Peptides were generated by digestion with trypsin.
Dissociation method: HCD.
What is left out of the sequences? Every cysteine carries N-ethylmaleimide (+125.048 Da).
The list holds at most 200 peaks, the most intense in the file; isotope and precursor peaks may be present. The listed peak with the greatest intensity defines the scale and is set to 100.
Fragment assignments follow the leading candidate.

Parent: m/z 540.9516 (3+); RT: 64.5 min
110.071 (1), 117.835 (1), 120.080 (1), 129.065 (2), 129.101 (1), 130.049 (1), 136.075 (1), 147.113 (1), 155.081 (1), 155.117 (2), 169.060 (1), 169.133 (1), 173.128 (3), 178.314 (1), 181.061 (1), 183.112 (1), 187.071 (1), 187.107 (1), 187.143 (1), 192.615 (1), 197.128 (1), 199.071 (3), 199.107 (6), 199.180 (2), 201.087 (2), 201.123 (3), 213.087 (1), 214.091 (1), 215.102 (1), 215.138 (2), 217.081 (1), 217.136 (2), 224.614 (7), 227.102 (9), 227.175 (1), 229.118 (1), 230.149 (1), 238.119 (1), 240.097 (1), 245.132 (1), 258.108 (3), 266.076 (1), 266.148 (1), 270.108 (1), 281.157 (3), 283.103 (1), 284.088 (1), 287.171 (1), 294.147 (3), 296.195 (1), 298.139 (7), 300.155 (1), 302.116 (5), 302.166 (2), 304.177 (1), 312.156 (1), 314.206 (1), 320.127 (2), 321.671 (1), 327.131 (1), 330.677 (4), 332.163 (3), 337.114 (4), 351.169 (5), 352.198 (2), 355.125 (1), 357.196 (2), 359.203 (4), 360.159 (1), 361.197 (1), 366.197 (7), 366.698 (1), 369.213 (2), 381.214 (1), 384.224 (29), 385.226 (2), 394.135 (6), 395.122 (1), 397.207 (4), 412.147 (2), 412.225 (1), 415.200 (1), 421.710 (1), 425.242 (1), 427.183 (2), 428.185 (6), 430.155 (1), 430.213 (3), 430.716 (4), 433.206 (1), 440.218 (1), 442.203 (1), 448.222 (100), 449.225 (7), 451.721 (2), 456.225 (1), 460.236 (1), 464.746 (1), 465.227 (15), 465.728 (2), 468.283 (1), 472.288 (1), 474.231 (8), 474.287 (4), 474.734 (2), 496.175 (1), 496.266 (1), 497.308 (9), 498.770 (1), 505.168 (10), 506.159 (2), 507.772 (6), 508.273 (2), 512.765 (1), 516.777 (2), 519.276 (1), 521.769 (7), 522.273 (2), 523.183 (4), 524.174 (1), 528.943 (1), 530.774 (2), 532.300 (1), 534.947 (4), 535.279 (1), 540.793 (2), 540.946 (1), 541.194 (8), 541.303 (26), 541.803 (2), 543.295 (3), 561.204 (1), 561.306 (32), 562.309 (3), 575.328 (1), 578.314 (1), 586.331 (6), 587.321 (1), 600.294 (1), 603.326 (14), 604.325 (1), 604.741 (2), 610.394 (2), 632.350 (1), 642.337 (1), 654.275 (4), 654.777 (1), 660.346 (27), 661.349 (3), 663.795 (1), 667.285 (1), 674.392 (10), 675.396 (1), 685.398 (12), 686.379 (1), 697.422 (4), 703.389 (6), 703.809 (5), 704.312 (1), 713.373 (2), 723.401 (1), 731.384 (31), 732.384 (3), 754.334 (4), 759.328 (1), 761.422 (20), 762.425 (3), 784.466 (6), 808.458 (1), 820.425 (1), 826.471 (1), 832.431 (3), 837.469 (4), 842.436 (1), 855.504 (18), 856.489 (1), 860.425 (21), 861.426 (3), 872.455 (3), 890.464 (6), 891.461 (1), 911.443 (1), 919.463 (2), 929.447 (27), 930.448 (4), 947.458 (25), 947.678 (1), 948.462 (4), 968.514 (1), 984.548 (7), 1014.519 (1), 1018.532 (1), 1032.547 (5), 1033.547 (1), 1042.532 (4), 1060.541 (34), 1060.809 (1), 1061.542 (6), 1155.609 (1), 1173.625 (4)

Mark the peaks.
120.080 imm(F), 129.065 int GA, 129.101 y1-H2O, 147.113 y1, 155.081 int PG, 169.060 int EG-H2O, 173.128 int SL-CO, 183.112 int SL-H2O, 187.071 int EG, 192.615 y4-CH4SO²⁺, 199.071 int ES-H2O, 199.180 int LI-CO, 201.087 int AE, 201.123 int SL, 217.081 int ES, 224.614 y4²⁺, 227.175 int LI, 230.149 y2-CH4SO, 240.097 int EGA-H2O, 258.108 int EGA, 281.157 y5²⁺, 287.171 y3-CH4SO, 294.147 y2, 296.195 int SLI-H2O, 300.155 int GLE, 302.116 int PGM[+15.9949], 302.166 b5²⁺, 304.177 b2, 314.206 int SLI, 321.671 b6-H2O²⁺, 330.677 b6²⁺, 351.169 y3, 361.197 b3, 366.197 b7²⁺, 366.698 b7²⁺ isotope, 381.214 y7²⁺, 384.224 y4-CH4SO, 385.226 y4-CH4SO isotope, 415.200 int IPGM[+15.9949], 421.710 b8-H2O²⁺, 430.213 y4-H2O, 430.716 b8²⁺, 448.222 y4, 449.225 y4 isotope, 465.227 b9-H2O²⁺, 465.728 b9-H2O²⁺ isotope, 474.231 b9²⁺, 474.287 b4, 474.734 b9²⁺ isotope, 497.308 y5-CH4SO, 521.769 b10-H2O²⁺, 522.273 b10-H2O²⁺ isotope, 530.774 b10²⁺, 534.947 precursor-H2O³⁺, 535.279 precursor-H2O³⁺ isotope, 561.306 y5, 562.309 y5 isotope, 575.328 a5, 578.314 b11-H2O²⁺, 587.321 b11²⁺, 603.326 b5, 604.325 b5 isotope, 610.394 y6-CH4SO, 632.350 a6, 642.337 b6-H2O, 660.346 b6, 661.349 b6 isotope, 674.392 y6, 675.396 y6 isotope, 697.422 y7-CH4SO, 703.389 a7, 713.373 b7-H2O, 731.384 b7, 732.384 b7 isotope, 761.422 y7, 762.425 y7 isotope, 826.471 y8-CH4SO, 832.431 a8, 860.425 b8, 861.426 b8 isotope, 872.455 y8-H2O, 890.464 y8, 891.461 y8 isotope, 919.463 a9, 929.447 b9-H2O, 930.448 b9-H2O isotope, 947.458 b9, 948.462 b9 isotope, 1018.532 y10, 1032.547 a10, 1033.547 a10 isotope, 1042.532 b10-H2O, 1060.541 b10, 1061.542 b10 isotope, 1155.609 b11-H2O, 1173.625 b11

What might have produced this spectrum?
RFGLEGAESLIPGM[+15.9949]K [near certain]

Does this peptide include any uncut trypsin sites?
The count is 1, after R1.